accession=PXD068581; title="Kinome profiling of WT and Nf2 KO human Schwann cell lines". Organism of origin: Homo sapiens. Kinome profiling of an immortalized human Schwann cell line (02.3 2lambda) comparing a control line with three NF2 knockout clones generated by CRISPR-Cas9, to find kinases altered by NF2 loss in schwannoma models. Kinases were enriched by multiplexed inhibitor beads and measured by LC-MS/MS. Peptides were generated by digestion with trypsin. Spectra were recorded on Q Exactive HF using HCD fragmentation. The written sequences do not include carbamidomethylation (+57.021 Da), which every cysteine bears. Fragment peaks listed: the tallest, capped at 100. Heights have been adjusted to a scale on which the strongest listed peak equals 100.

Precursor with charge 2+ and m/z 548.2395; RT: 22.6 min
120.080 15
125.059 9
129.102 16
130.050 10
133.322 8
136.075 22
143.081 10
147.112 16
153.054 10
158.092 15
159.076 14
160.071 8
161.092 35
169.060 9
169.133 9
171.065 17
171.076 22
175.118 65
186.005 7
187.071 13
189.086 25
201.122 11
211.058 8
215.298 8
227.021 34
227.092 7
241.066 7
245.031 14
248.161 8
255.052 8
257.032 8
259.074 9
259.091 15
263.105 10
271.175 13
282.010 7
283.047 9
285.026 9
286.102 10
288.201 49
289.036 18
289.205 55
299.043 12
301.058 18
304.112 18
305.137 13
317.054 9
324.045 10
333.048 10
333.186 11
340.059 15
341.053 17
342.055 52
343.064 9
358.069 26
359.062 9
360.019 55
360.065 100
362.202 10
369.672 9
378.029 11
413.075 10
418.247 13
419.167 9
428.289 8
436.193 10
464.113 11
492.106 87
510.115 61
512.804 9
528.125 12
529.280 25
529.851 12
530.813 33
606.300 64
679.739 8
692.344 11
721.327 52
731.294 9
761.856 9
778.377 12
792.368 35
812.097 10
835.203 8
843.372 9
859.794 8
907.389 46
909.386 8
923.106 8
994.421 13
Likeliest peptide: TSDADGLCTR [near certain]
Modified residues: only the fixed ones | Elemental formula: C41H70N14O19S | Monoisotopic mass: 1094.4662 Da | Explained intensity: 25% | Bonds covered: 7 of 9 | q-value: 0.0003 | Organism: Homo sapiens | Precursor neutral mass: 1094.464 Da | Termini: one end was not made by the enzyme | Order not shown by the fragments: G6-L7, C8-T9
Explained peaks:
ion	m/z
y1-NH3	158.092
a2	161.092
b2-H2O	171.076
y1	175.118
b2	189.086
b3-H2O	286.102
b3	304.112
y3-NH3	419.167
y3	436.193
y5	606.300
y6	721.327
y7	792.368
y8	907.389
y9	994.421